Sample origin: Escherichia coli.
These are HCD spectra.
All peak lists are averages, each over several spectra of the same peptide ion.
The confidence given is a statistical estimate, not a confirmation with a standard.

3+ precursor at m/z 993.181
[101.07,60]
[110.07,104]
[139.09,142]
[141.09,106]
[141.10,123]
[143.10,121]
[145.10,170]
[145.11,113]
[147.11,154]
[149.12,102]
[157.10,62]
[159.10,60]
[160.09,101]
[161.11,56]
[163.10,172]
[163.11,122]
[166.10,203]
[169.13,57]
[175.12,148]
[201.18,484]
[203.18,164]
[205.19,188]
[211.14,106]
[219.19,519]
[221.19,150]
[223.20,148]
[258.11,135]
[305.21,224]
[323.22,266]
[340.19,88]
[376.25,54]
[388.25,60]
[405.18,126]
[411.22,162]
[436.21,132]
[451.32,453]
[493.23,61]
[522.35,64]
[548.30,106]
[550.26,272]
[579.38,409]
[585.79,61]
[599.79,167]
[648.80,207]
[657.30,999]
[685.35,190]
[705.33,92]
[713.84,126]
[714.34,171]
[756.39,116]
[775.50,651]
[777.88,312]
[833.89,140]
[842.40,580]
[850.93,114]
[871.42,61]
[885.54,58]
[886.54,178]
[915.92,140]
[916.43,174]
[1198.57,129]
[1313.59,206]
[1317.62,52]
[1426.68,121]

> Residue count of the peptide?
A total of 22 residues.

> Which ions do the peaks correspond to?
{"y1": 451.32, "y2": 522.35, "y3": 579.38, "y5": 775.50, "y5^2+": 388.25, "b3": 548.30, "b4": 685.35, "b5": 756.39, "b6": 871.42, "b6^2+": 436.21, "b7^2+": 493.23, "b8^2+": 550.26, "b9": 1198.57, "b9^2+": 599.79, "b10": 1313.59, "b10^2+": 657.30, "b11": 1426.68, "b11^2+": 713.84, "b12^2+": 777.88, "b13^2+": 842.40, "b14^2+": 915.92, "y6-NH3": 886.54, "b10-NH3^2+": 648.80, "b11-NH3^2+": 705.33, "b13-NH3^2+": 833.89, "internal VG": 157.10, "internal QE": 258.11, "internal QEF": 405.18, "immonium Q": 101.07, "immonium H": 110.07, "intact tag": 305.21, "b11^2+ M+1": 714.34, "b14^2+ M+1": 916.43}

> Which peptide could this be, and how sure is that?
[+304.2054]-GGEHADNNVDIQEFMIQPVGAK[+304.2054] (high, 99%)